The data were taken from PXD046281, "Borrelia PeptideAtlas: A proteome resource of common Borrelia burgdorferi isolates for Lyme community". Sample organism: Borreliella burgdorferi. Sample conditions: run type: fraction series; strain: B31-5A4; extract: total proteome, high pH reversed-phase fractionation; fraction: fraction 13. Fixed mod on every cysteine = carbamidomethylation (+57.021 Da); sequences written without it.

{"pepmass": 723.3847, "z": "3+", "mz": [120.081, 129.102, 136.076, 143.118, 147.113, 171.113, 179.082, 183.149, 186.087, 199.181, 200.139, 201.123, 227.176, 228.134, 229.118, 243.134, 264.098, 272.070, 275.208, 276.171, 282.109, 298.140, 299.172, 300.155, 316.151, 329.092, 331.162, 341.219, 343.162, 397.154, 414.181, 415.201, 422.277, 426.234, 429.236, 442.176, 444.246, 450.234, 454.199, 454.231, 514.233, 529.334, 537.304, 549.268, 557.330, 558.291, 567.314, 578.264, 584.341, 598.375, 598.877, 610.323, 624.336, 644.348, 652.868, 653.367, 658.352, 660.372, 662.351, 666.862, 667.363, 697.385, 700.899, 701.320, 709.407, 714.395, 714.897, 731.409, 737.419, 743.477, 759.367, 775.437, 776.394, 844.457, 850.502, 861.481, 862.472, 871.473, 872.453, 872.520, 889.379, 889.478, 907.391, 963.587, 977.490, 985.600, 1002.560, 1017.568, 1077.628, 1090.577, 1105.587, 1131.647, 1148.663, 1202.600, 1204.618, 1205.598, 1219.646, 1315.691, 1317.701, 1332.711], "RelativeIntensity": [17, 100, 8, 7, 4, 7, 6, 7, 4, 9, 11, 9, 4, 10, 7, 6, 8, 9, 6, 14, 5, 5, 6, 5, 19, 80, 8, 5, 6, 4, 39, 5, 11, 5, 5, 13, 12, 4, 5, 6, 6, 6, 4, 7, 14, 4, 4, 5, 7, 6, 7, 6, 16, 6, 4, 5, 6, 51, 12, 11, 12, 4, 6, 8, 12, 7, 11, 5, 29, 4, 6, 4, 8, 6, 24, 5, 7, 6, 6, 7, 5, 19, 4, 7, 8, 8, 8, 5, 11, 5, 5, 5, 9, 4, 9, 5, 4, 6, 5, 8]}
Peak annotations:
| m/z | ion |
|---|---|
| 147.113 | y1 +K |
| 275.208 | y2 +K |
| 422.277 | y3 +F |
| 537.304 | y4 +D |
| 624.336 | y5 +S |
| 737.419 | y6 +I |
| 850.502 | y7 +I |
| 963.587 | y8 +L |
| 1077.628 | y9 +N |
| 1148.663 | y10 +A |
| 129.102 | y1-H2O |
| 1131.647 | y10-NH3 |
| 120.081 | immonium F |
| 136.076 | immonium Y |
Candidate: [Acetyl]-YKNNENTLANLIISDFKK via the M+1 peak
Estimated probability: 40%
Other candidates: [Acetyl]-YKN[Deamidated]NENTLANLIISDFKK [15%]; [Acetyl]-YKNNEN[Deamidated]TLANLIISDFKK [15%]; [Acetyl]-YKNN[Deamidated]ENTLANLIISDFKK [15%]